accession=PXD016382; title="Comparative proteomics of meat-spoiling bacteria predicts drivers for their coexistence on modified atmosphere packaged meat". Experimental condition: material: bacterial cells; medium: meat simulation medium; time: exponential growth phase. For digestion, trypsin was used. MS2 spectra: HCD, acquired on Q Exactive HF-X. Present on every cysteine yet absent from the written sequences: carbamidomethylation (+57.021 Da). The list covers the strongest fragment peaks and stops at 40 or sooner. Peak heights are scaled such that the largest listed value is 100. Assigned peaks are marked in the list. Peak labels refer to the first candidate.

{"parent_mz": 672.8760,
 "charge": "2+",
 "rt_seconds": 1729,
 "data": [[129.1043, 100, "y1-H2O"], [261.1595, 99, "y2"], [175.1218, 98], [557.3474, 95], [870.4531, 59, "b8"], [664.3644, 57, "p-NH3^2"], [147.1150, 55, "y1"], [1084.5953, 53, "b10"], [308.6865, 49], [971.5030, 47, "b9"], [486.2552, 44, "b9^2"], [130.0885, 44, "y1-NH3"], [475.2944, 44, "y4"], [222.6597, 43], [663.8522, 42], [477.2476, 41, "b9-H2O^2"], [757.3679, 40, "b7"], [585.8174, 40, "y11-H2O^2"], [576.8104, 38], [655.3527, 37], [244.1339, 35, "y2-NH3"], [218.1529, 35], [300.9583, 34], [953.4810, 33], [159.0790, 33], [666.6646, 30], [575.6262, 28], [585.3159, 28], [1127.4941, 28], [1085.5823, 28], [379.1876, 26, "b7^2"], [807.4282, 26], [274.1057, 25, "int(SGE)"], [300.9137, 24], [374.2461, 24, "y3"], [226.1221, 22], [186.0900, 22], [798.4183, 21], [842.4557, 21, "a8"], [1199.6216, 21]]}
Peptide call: RQSGEQAITINK [good]
Modifications: none
Mass error: +16.1 ppm
Explained intensity: 51%
Protein match: Divergent PAP2 family protein (BTBSAS_220013, A0A1D2L1H4)
Organism: Brochothrix thermosphacta
Observed mass: 1343.737 Da